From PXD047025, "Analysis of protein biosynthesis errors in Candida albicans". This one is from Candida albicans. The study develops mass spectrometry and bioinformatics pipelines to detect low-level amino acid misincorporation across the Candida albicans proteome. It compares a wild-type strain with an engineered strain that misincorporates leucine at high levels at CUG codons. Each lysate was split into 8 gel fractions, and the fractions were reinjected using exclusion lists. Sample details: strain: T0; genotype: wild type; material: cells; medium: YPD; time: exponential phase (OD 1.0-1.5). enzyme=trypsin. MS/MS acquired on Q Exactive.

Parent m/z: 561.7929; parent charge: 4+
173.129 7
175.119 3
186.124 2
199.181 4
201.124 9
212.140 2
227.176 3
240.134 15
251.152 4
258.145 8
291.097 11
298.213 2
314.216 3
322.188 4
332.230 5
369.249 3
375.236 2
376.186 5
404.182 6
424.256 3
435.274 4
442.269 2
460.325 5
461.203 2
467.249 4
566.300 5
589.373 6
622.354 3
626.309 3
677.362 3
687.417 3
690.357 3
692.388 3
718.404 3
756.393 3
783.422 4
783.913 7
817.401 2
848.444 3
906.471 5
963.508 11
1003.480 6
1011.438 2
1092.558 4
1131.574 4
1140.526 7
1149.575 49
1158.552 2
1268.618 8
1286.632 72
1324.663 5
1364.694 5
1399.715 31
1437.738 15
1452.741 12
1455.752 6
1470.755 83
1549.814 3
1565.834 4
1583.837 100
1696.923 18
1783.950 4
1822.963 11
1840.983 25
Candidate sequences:
- [Formyl]-FDLGSLLALHGEGSTEEKGKK, probability 80%
Ions assigned: internal SL-CO (173.129), internal KG (186.124), internal LL-CO (199.181), internal SL (201.124), internal LL (227.176), internal EK-H2O (240.134), internal LH (251.152), internal EK (258.145), b2 (291.097), internal LLA (298.213), internal ALH (322.188), y3 (332.230), a3 (376.186), b3 (404.182), internal LALH (435.274), y4 (460.325), b4 (461.203), y13 3+ (467.249), y5 (589.373), y6 (718.404), b7-H2O (756.393), y15-H2O 2+ (783.422), y15-NH3 2+ (783.913), y9 (963.508), y10 (1092.558), y11-H2O (1131.574), y11 (1149.575), y12-H2O (1268.618), y12 (1286.632), y13 (1399.715), y14-H2O (1452.741), y14 (1470.755), y15-H2O (1565.834), y15 (1583.837), y16 (1696.923), y17 (1783.950), y18-H2O (1822.963), y18 (1840.983)